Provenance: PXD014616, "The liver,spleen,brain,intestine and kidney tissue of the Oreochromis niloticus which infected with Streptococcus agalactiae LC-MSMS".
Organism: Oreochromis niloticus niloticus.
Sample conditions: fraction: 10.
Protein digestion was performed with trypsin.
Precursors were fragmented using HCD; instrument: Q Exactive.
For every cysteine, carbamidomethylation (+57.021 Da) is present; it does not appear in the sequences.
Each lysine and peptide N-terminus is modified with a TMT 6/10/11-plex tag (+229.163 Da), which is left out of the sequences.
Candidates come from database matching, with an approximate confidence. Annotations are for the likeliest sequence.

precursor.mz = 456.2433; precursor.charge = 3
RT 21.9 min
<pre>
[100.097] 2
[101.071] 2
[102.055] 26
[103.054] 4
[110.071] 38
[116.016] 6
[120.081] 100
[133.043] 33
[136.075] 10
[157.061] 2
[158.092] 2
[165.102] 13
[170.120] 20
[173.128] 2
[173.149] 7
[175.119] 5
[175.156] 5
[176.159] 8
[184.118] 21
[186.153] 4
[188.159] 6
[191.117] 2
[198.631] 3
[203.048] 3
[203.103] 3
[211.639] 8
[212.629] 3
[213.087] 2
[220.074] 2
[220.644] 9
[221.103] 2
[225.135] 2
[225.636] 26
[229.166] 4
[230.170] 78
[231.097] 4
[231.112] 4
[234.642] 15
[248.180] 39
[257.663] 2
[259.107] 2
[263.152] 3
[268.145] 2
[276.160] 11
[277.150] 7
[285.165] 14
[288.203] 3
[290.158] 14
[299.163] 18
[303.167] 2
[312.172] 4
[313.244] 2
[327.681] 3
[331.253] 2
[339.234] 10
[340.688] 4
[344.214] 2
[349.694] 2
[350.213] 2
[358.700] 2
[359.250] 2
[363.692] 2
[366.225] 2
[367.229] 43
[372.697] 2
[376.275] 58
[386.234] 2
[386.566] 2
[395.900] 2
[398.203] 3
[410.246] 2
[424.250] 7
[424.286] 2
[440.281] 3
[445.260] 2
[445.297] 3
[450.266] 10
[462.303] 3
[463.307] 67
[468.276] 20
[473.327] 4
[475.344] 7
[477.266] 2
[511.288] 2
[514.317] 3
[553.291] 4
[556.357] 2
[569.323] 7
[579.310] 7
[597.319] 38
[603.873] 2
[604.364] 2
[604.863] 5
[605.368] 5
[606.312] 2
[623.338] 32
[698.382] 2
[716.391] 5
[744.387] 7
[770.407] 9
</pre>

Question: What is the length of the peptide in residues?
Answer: It has 7 residues.

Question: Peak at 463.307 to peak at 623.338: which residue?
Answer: Delta = 160.031; match: cysteine (C) with carbamidomethylation (residue mass 160.031).

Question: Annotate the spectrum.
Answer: 102.055 (Imm-E) | 110.071 (Imm-H) | 120.081 (Imm-F) | 133.043 (Imm-C(cam)) | 184.118 (b1^2) | 203.103 (int TE-CO) | 213.087 (int TE-H2O) | 225.636 (b2-H2O^2) | 230.170 (cleaved tag) | 231.097 (int TE) | 234.642 (b2^2) | 290.158 (b3-H2O^2) | 299.163 (b3^2) | 303.167 (y3-H2O^2) | 312.172 (y3^2) | 339.234 (a1) | 359.250 (y1-NH3) | 363.692 (b4-H2O^2) | 367.229 (b1) | 372.697 (b4^2) | 376.275 (y1) | 440.281 (a2) | 445.297 (y2-H2O) | 450.266 (b2-H2O) | 463.307 (y2) | 468.276 (b2) | 569.323 (a3) | 579.310 (b3-H2O) | 597.319 (b3) | 606.312 (y3-NH3) | 623.338 (y3) | 716.391 (a4) | 744.387 (b4) | 770.407 (y4)

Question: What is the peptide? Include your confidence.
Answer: HTEFCSK
Estimated probability: 0.99
Other contenders: none

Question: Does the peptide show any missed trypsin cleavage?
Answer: Missed cleavages: none.

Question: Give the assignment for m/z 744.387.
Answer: Peak m/z 744.387 -> b4: the first 4 residues (HTEF), charge 1+.

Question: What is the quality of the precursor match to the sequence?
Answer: The calculated m/z equals 456.2445; accordingly, the error equals -2.6 ppm.

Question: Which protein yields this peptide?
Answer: Aminopeptidase (ERAP1, A0A669DGQ2), residues 513 to 519.